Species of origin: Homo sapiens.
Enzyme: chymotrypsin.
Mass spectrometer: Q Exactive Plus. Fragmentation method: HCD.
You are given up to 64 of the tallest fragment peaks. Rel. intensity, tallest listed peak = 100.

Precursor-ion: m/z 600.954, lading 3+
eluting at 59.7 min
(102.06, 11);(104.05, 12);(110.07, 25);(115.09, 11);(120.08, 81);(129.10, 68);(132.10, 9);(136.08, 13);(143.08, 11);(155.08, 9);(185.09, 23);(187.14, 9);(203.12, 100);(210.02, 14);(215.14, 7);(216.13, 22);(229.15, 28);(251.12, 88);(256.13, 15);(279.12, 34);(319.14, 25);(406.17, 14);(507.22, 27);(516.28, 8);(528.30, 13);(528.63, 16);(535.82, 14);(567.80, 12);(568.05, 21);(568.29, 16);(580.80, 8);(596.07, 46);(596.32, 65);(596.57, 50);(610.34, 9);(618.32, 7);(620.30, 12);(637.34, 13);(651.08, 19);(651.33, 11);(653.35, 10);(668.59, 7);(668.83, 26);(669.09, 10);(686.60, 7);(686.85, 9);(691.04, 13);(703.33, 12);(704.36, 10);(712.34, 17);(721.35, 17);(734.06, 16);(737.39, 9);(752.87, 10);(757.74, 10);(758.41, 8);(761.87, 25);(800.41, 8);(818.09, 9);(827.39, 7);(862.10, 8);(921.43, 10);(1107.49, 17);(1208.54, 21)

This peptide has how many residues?
16 residues long.

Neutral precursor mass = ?
Using (m/z − 1.00728) × 3, the mass is 1799.840 Da.

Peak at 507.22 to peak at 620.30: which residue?
The separation is 113.08, consistent with leucine or isoleucine (L/I) at residue mass 113.08.

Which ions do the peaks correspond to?
- a2, 251.12
- immonium F, 120.08
- b2, 279.12
- y4, 507.22
- y14++, 761.87
- immonium H, 110.07
- y2, 319.14
- y11, 1208.54
- y13++, 712.34
- y10, 1107.49
- y6, 721.35
- y3, 406.17
- immonium Y, 136.08
- immonium M, 104.05
- y5, 620.30
- immonium E, 102.06
- y8, 921.43
- y14-H2O++, 752.87
- y15++, 827.39

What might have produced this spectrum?
FMVSKTGEAETITSHY
Probability: 0.99

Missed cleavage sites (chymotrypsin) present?
Cleavage did not occur after F1; the total is 1.